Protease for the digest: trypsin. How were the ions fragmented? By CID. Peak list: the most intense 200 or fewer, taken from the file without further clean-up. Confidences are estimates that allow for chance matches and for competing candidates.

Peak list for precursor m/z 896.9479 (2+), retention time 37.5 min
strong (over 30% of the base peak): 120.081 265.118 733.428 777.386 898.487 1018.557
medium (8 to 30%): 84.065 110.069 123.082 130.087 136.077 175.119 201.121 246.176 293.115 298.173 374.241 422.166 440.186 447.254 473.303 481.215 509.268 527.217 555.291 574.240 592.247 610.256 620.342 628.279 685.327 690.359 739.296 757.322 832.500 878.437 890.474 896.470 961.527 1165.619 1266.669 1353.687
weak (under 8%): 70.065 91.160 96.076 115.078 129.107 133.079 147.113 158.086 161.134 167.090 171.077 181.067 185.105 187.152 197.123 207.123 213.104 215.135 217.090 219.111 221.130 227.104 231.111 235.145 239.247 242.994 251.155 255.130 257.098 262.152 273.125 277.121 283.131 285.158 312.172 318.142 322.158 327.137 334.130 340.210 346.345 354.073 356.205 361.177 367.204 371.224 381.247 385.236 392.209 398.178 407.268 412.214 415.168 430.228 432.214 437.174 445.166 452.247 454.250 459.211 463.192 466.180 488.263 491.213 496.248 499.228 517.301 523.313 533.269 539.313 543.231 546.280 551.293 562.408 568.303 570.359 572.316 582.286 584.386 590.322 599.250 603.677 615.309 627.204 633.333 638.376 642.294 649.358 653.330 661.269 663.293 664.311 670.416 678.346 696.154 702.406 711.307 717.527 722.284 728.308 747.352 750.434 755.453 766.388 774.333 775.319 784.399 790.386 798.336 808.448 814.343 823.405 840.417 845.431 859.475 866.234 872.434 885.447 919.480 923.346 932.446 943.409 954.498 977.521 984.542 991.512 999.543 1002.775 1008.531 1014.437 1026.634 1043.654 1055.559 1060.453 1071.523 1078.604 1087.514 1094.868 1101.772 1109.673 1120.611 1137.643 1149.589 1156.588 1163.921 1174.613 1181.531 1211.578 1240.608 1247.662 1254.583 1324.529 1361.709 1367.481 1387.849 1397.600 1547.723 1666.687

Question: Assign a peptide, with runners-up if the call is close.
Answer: EYFSTFGEVLM(ox)VQVK [confident, 99%]

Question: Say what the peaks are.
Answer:
- imm. F, 120.081
- y_1-NH3, 130.087
- imm. Y, 136.077
- y_1, 147.113
- a_2, 265.118
- b_2, 293.115
- y_3, 374.241
- b_3-H2O, 422.166
- b_3, 440.186
- y_4, 473.303
- b_4, 527.217
- b_5-H2O, 610.256
- y_5, 620.342
- y_6, 733.428
- b_6-H2O, 757.322
- b_6, 775.319
- b_7-H2O, 814.343
- y_14-H2O++, 823.405
- y_7, 832.500
- y_8, 961.527
- y_9, 1018.557
- b_9, 1060.453
- y_10, 1165.619
- y_11, 1266.669
- y_12, 1353.687
- b_13, 1547.723

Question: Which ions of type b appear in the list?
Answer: b2, b3, b4, b6, b9 and b13.

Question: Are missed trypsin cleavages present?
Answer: Missed cleavages: none.

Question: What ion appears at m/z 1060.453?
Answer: What appears at m/z 1060.453 is b_9, namely the first 9 residues (EYFSTFGEV), charge 1+.